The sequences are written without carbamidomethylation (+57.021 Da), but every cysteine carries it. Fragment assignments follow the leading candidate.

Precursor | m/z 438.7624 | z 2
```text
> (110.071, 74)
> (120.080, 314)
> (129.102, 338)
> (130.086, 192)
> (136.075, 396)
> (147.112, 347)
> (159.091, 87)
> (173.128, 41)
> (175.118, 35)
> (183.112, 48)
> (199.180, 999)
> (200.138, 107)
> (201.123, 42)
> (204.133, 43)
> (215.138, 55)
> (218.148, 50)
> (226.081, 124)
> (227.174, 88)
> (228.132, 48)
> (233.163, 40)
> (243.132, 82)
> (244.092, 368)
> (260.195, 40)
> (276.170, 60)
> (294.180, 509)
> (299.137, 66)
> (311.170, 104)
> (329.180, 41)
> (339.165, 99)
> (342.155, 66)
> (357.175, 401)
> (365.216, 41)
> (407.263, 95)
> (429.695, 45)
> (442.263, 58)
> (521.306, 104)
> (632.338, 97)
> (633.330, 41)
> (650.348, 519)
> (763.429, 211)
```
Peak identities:
147.112: y1
294.180: y2
407.263: y3
763.429: y6
228.132: b2
357.175: b3
129.102: y1-H2O
130.086: y1-NH3
276.170: y2-H2O
339.165: b3-H2O
200.138: a2
329.180: a3
120.080: imm F
Candidate: LNEILFK [75%] / INELIFK [10%] / LNELLFK [10%]

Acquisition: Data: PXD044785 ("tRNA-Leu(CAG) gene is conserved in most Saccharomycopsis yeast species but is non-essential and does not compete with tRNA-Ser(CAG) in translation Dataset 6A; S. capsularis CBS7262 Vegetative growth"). The analysed material came from Saccharomycopsis capsularis. Sample conditions: strain: CBS7262; material: cells; time: vegetative growth, 3 days; medium: YPD agar. Peptides were produced with trypsin as the protease. MS used: Q Exactive. Charge deconvolution was applied to those fragments whose charge was readable.